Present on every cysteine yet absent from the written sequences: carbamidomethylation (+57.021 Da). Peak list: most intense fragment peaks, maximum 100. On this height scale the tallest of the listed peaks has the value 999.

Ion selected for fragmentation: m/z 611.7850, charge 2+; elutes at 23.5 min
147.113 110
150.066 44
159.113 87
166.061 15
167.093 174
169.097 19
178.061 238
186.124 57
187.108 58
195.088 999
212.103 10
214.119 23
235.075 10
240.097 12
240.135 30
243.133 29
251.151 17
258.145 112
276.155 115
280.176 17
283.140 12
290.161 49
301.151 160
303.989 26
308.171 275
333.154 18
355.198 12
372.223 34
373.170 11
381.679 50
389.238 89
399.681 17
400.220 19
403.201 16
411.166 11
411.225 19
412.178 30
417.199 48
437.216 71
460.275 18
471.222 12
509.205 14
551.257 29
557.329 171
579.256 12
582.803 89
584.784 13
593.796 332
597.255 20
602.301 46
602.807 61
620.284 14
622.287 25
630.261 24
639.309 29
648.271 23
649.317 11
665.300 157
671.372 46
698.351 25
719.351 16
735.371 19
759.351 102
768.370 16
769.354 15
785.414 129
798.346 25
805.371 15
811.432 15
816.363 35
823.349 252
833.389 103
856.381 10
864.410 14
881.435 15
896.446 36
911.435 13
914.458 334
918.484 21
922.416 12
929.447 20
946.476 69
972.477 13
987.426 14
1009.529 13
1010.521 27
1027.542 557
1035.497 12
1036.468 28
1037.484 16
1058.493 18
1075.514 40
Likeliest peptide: SVNVPESSEM(+15.99)K
ID confidence: 85%
Alternative assignments: SVNVPESSM(+15.99)EK (5%)
These differ by one swap of neighbours.
Modifications: oxidation on M10
Molecular formula: C49H83N13O21S
Protein: Zinc finger protein 638 (ZNF638, A0AAA9TB71)
Residues: 995-1005
Residues whose order the peaks leave open: S1-V2, P5-E6, S7-M10
Fragment annotation (first sequence):
y1+: 147.113
a2+: 159.113
b2-H2O+: 169.097
b2+: 187.108
b3-H2O+: 283.140
b3+: 301.151
a4+: 372.223
b4+: 400.220
y7++: 412.178
y5+: 597.255
y7-CH4SO+: 759.351
y7+: 823.349
y8+: 922.416
y9+: 1036.468
Another precursor seems to contribute: GHLENNPALEK, charge 2, m/z 611.32; its peaks: b2+ 195.088, y2+ 276.155, b3+ 308.171, y3+ 389.238, b4+ 437.216, y4+ 460.275, b5+ 551.257, y5+ 557.329, b6+ 665.300, y6+ 671.372, y7+ 785.414, b8+ 833.389, y8+ 914.458, b9+ 946.476, y9+ 1027.542, b10+ 1075.514

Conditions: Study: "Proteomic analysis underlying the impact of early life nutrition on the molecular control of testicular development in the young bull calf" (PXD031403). organism=Bos taurus. Digestion: trypsin. Instrument and fragmentation method: Q Exactive, HCD.